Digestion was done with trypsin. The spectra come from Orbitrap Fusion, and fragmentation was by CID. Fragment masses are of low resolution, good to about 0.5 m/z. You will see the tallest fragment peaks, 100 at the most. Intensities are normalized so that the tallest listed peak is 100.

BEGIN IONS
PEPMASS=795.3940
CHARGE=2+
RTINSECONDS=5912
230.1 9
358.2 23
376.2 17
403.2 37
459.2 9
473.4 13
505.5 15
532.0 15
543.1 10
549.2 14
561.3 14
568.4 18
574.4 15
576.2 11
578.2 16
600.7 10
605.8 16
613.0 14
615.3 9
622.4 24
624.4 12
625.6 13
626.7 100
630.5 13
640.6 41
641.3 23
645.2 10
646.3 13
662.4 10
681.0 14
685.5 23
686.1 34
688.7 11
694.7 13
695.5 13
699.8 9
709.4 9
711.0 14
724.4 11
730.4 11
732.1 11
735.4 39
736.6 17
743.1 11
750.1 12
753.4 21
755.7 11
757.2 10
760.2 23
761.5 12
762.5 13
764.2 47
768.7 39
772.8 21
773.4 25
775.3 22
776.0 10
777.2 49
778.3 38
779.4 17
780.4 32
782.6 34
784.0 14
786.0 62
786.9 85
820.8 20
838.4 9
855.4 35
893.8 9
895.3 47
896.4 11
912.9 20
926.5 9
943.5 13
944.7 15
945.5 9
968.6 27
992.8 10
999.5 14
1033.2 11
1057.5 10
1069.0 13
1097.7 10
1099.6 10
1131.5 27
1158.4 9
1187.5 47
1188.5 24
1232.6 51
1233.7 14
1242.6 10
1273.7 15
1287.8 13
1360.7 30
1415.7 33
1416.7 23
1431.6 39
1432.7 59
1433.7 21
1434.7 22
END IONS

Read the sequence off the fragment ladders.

A precursor at m/z 795.3940 with charge 2+ means a neutral mass of 1588.773 Da.

Series: y; read from: C-terminus; start: water plus a proton (19.018):
y? 403.2: +384.2 = an unresolved gap
y? 695.5: +292.3 = a gap (could be E + Y, in either order)
y? 855.4: +159.9 = C(+57.02)
y? 968.6: +113.2 = L/I
y? 1131.5: +162.9 = Y
y? 1232.6: +101.1 = T
From the last y ion up to MH+: 357.2 = Q with the terminal +229.16

b series, read from the N-terminus, beginning at a proton (1.007):
b1 358.2: +357.2 = Q with the terminal +229.16
b2 459.2: +101.0 = T
b3 622.4: +163.2 = Y
b4 735.4: +113.0 = L/I
b5 895.3: +159.9 = C(+57.02)
b7 1187.5: +292.2 = a gap (could be E + Y, in either order)
b9 1415.7: +228.2 = a gap (could be D + L/I, or E + V, or M + P, or N + N, in either order)
Delta mass, final b ion to full peptide (MH+ minus water): 156.1 = R

Reading, N- to C-terminus: (tmt)-QTYLC(cam)<gap 292.2><gap 228.2>R (unresolved stretches are given as masses). I and L are not distinguished.

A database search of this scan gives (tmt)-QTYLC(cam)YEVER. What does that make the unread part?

YE accounts for the 292.2 gap (calc. 292.106).
VE accounts for the 228.2 gap (calc. 228.111).
Total: 1588.776 Da calculated, 1588.773 Da from the precursor.

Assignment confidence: near certain, 99%
What each peak is: 358.2 = b1, 403.2 = y3, 459.2 = b2, 622.4 = b3, 695.5 = y5, 735.4 = b4, 736.6 = b4 iso1, 786.9 = precursor-H2O++, 838.4 = y6-NH3, 855.4 = y6, 895.3 = b5, 896.4 = b5 iso1, 968.6 = y7, 1131.5 = y8, 1187.5 = b7, 1188.5 = b7 iso1, 1232.6 = y9, 1233.7 = y9 iso1, 1415.7 = b9, 1416.7 = b9 iso1